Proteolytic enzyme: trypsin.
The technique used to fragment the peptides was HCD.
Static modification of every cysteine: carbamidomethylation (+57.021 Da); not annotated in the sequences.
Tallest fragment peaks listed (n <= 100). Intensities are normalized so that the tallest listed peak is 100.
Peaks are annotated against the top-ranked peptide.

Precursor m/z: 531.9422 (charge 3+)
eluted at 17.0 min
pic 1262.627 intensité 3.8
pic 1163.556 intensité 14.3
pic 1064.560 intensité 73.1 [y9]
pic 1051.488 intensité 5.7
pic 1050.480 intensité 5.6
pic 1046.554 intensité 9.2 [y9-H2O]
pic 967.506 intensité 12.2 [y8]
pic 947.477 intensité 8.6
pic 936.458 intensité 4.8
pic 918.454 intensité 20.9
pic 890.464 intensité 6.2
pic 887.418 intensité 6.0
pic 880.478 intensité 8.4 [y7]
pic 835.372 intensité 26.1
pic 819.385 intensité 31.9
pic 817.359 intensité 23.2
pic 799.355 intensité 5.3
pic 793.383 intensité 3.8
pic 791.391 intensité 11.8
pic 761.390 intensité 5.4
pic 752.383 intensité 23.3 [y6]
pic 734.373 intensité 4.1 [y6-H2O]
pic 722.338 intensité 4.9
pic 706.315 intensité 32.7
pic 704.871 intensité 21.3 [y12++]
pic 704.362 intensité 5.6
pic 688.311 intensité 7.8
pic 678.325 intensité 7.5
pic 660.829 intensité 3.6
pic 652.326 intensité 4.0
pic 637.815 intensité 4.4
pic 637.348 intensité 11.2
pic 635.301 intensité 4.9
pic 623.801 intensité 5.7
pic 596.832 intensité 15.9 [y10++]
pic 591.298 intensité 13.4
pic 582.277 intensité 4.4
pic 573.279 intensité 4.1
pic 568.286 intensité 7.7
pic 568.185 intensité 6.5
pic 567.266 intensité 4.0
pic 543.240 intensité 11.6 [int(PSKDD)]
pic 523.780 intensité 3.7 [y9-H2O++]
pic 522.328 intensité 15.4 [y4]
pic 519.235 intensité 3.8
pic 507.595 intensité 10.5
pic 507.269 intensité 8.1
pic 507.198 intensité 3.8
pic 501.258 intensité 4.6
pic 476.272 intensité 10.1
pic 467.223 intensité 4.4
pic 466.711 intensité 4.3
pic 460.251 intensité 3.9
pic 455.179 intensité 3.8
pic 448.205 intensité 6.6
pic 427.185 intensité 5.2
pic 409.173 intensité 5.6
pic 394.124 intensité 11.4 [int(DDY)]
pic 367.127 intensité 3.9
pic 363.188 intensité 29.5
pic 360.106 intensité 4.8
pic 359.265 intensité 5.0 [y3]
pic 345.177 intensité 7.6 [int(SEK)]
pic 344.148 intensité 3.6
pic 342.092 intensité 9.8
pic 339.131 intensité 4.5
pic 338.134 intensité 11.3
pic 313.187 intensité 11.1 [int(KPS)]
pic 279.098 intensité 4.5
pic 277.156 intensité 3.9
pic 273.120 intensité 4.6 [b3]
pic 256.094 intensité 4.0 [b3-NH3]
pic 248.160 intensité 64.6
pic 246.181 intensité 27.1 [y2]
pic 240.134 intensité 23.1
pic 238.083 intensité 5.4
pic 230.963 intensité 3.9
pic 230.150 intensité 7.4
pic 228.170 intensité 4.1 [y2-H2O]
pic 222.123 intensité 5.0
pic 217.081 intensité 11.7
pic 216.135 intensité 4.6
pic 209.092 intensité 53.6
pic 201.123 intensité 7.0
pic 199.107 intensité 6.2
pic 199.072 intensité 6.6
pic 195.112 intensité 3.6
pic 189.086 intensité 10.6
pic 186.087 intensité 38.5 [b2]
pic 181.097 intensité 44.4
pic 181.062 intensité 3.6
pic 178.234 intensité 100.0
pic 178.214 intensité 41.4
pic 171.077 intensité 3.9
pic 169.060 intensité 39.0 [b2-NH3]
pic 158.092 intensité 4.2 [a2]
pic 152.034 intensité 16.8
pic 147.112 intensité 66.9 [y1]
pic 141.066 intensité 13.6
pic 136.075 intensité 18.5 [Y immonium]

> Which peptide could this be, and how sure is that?
GQSEKPSKDDYLVK
ID confidence: near certain
Another precursor seems to contribute: EPEDDIDTK (2+, m/z 531.24): y2 248.160, y3 363.188, y4 476.272, y5 591.298, y7 835.372